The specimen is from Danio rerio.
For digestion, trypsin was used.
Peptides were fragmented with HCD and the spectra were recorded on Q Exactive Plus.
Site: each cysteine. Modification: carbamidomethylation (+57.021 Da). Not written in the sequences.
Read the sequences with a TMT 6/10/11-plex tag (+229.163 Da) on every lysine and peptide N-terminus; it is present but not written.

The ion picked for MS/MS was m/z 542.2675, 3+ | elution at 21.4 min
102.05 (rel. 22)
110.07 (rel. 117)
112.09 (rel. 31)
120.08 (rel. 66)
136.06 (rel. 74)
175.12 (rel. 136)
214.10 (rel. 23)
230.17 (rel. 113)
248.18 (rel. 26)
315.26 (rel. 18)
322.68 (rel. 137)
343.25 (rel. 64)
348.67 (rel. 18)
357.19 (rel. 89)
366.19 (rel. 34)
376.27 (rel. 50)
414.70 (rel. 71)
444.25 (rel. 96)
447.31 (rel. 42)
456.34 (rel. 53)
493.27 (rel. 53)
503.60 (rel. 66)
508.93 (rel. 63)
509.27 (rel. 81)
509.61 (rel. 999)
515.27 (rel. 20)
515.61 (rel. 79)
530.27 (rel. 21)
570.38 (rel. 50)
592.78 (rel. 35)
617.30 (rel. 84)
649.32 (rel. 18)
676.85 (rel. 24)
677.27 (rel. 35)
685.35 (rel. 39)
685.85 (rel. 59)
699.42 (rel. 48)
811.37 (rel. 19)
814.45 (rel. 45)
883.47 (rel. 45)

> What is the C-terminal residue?
R (arginine).

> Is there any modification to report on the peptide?
Yes, report phosphorylation on S6.

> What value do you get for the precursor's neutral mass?
(m/z − 1.00728) × 3 = 1623.781 Da.

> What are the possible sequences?
LINEDS[Phospho]PSRER
Probability correct: 99%
Not ruled out: none in contention

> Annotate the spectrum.
ion	m/z
immonium E	102.05
immonium R-NH3	112.09
y1	175.12
whole tag	230.17
a1	315.26
y5++	322.68
b1	343.25
y6-H3PO4++	357.19
y7-H3PO4++	414.70
b2	456.34
prec-H3PO4+++	509.61
y4-NH3	530.27
b3	570.38
y10-H3PO4++	592.78
b10-H3PO4++	676.85
b4	699.42
b5	814.45
b6-H3PO4	883.47

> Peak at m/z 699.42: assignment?
At m/z 699.42 the ion is b4, which denotes the first 4 residues (LINE), charge 1+.

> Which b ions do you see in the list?
b1, b2, b3, b4 and b5.

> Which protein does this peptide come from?
Nuclear receptor corepressor 2 isoform X1 (ncor2, A0AC58G7M0), residues 1181 to 1191.

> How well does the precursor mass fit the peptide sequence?
A theoretical m/z of 542.2680 puts the error at -0.9 ppm.